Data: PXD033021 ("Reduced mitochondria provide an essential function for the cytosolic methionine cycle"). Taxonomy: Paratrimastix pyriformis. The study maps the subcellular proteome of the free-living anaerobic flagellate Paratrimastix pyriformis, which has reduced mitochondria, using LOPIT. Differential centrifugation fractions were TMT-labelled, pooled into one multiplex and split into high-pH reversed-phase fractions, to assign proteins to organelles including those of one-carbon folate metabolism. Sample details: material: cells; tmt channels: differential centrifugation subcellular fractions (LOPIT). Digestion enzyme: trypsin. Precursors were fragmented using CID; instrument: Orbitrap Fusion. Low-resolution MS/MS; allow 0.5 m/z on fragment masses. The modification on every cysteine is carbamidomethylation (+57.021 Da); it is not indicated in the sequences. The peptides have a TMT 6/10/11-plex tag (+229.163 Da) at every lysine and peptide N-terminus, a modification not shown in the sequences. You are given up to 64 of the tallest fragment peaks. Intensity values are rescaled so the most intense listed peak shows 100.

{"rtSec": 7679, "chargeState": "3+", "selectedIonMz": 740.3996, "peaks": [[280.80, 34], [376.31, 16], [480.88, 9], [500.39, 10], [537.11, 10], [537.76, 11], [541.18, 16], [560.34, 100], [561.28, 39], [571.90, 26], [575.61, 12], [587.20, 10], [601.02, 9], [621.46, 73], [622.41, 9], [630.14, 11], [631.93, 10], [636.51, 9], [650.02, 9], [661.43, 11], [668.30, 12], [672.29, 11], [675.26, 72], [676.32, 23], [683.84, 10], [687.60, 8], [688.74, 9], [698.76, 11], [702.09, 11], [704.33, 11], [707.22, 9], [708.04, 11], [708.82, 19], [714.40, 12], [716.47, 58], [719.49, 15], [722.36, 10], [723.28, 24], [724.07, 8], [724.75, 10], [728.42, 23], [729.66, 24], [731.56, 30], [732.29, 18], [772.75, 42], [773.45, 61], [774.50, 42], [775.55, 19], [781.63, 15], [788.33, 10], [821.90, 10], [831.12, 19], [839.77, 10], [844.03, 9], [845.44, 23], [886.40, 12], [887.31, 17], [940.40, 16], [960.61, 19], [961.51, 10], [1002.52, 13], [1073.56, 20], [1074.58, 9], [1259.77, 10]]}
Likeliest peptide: TLGCLPMASVDGLDPSK
Estimated probability: 99%
Other contenders: none
Theoretical neutral mass: 2218.1743 Da | Precursor error: +1.2 ppm | Intensity explained: 50% | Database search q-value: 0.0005 | Residues whose order the peaks leave open: T1-C4, P6-M7, S9-V10, P15-S16
Fragment ions: 376.31 [y1], 560.34 [y3], 280.80 [y3++], 788.33 [y5], 845.44 [y6], 960.61 [y7], 480.88 [y7++], 723.28 [y12++], 661.43 [b4], 1002.52 [b7], 1073.56 [b8], 537.76 [b8++], 1259.77 [b10], 716.47 [b12++], 772.75 [b13++], 571.90 [b9-H2O++], 621.46 [b10-H2O++], 675.26 [y4 or y11++], 561.28 [y3 isotope], 961.51 [y7 isotope], 1074.58 [b8 isotope]